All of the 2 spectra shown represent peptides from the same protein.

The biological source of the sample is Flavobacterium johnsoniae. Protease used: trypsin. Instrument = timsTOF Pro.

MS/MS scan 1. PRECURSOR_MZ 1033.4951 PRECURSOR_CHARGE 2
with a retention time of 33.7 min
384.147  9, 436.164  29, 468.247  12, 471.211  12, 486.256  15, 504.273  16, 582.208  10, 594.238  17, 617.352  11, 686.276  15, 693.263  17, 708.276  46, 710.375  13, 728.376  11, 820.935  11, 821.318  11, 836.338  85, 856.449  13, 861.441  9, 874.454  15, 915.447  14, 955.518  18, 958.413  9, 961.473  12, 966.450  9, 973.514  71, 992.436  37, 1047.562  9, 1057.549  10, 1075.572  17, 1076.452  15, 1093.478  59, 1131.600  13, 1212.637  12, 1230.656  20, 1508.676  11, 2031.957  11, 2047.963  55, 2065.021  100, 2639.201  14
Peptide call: ITTTSIEQVTGVQNGTSESN
Est. probability: 99%
Also possible: nothing close
Ion assignments:
436.164 → y4+
486.256 → b5-H2O+
504.273 → b5+
594.238 → y6+
617.352 → b6+
708.276 → y7+
728.376 → b7-H2O+
836.338 → y8+
856.449 → b8-H2O+
874.454 → b8+
955.518 → b9-H2O+
973.514 → b9+
992.436 → y10+
1057.549 → b10-NH3+
1076.452 → y11-NH3+
1093.478 → y11+
1131.600 → b11+
1212.637 → b12-H2O+
1230.656 → b12+

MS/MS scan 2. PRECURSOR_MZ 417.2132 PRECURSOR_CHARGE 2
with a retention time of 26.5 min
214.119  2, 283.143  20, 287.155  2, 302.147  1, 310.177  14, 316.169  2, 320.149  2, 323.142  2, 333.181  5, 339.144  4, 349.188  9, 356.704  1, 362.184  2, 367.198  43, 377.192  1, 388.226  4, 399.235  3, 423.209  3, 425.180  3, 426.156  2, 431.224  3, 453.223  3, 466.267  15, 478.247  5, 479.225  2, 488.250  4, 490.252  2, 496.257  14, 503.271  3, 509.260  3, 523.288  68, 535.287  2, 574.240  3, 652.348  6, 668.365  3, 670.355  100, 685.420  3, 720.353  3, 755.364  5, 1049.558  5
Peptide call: YFGVGYK
Est. probability: 99%
Also possible: nothing close
Ion assignments:
214.119 → internal-GVG
283.143 → a2+
310.177 → y2+
349.188 → y3-H2O+
367.198 → y3+
466.267 → y4+
523.288 → y5+
670.355 → y6+

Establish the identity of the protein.
Long-chain fatty acid transport protein (SAMN05444388_101530, A0A1M5GR50).

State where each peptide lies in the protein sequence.
YFGVGYK (152-158), ITTTSIEQVTGVQNGTSESN (176-195).

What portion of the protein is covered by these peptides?
Out of 409 residues, 27; that is 7%.